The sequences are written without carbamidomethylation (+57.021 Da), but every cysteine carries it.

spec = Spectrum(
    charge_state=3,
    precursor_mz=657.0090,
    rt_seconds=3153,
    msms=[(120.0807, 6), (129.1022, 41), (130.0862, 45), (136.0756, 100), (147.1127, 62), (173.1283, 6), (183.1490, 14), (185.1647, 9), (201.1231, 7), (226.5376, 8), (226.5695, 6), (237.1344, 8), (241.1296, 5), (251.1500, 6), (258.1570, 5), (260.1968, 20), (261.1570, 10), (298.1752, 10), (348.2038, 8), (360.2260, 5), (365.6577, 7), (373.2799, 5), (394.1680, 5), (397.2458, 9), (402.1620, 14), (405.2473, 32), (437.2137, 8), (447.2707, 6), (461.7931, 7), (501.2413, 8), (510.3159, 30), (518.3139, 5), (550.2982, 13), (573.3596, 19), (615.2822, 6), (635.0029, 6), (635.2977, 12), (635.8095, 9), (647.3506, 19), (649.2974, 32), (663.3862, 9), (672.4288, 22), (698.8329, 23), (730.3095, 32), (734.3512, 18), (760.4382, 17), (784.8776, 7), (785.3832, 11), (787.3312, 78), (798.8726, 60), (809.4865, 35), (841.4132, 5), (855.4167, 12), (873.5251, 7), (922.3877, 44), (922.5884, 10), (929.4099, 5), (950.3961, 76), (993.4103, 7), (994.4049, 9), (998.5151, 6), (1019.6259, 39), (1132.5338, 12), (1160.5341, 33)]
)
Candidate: GRSAENDGYPLHVAEIIK
Confidence: 99%
Competing matches: none found
Modified residues: none
Formula: C86H137N25O28
Calculated mass: 1968.0065 Da
Error: -0.7 ppm
Matched intensity: 77%
Bond coverage: 13 of 17
Protein match: 2-oxoacid:ferredoxin oxidoreductase, beta subunit (Ferpe_0350, H9UAE8)
Position in protein: 150-167
Observed mass: 1968.005 Da
Specificity: one end was not made by the enzyme
Ion assignments:
136.08,Imm-Y
787.33,b8
950.40,b9
147.11,y1
798.87,b15²⁺
130.09,y1-NH3
129.10,y1-H2O
1019.63,y9
809.49,y7
1160.53,b11
730.31,b7
405.25,y7²⁺
649.30,b12²⁺
510.32,y9²⁺
698.83,b13²⁺
672.43,y6
260.20,y2
573.36,y5
647.35,internal-PLHVAE
734.35,b14²⁺
402.16,internal-SAEN
855.42,b16²⁺
1132.53,a11
348.20,internal-PLH
501.24,b5
237.13,internal-HV
437.21,internal-HVAE
365.66,b7²⁺
461.79,y8²⁺
447.27,internal-PLHV
615.28,b6
251.15,internal-LH
373.28,y3
394.17,b8²⁺

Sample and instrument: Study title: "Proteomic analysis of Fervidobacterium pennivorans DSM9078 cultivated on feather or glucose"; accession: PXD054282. The biological source of the sample is Fervidobacterium pennivorans DSM 9078. The sample: strain: DSM 9078; genome: CP003260. The enzyme used for digestion was trypsin. The mass spectrometer used for acquisition was Orbitrap Exploris 480.